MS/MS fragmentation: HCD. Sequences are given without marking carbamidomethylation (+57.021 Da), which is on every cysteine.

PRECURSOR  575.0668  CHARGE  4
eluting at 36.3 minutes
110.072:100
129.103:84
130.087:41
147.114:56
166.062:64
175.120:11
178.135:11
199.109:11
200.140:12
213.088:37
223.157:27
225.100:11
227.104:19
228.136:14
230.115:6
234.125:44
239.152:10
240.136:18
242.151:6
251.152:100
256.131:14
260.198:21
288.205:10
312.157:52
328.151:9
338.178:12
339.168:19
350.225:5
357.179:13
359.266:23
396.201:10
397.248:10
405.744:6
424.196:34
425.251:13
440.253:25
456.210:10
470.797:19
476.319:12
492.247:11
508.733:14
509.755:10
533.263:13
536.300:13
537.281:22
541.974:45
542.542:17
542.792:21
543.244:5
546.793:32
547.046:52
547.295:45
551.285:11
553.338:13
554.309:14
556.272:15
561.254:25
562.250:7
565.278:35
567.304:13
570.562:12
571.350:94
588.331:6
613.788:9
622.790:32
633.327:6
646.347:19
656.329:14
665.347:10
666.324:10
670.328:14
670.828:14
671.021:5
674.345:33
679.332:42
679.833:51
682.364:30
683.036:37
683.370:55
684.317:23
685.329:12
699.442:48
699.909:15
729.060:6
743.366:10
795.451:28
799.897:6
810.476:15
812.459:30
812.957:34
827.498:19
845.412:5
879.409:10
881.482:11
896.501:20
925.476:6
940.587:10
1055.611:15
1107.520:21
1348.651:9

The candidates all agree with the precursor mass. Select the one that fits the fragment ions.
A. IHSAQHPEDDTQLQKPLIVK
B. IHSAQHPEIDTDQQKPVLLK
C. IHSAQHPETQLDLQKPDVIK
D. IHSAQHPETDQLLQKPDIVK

Pick C, IHSAQHPETQLDLQKPDVIK. b and y ions with a match: 9 for A, 9 for B, 20 for C and 18 for D.

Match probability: 99%
Matched peaks: 147.114 -> y1, 260.198 -> y2, 359.266 -> y3, 571.350 -> y5, 699.442 -> y6, 350.225 -> y6²⁺, 827.498 -> y7, 940.587 -> y8, 470.797 -> y8²⁺, 1055.611 -> y9, 812.459 -> y14²⁺, 541.974 -> y14³⁺, 683.036 -> y18³⁺, 546.793 -> y19⁴⁺, 251.152 -> b2, 338.178 -> b3, 537.281 -> b5, 674.345 -> b6, 565.278 -> b10²⁺, 679.332 -> b12²⁺, 799.897 -> b14²⁺, 129.103 -> y1-H2O, 130.087 -> y1-NH3, 553.338 -> y5-H2O, 810.476 -> y7-NH3, 405.744 -> y7-NH3²⁺, 656.329 -> b6-H2O, 492.247 -> b9-H2O²⁺, 556.272 -> b10-H2O²⁺, 670.328 -> b12-H2O²⁺, 670.828 -> b12-NH3²⁺, 223.157 -> a2, 646.347 -> a6, 570.562 -> p-H2O⁴⁺, 199.109 -> internal PE-CO, 213.088 -> internal PD, 225.100 -> internal HS, 227.104 -> internal PE, 230.115 -> internal TQ, 242.151 -> internal QL, 312.157 -> internal PDV, 328.151 -> internal PET, 357.179 -> internal QLD, 424.196 -> internal HSAQ, 440.253 -> internal KPDV, 456.210 -> internal PETQ, 110.072 -> immonium H, 547.046 -> y19⁴⁺ M+1, 547.295 -> y19⁴⁺ M+2, 679.833 -> b12²⁺ M+1, 683.370 -> y18³⁺ M+1, 812.957 -> y14²⁺ M+1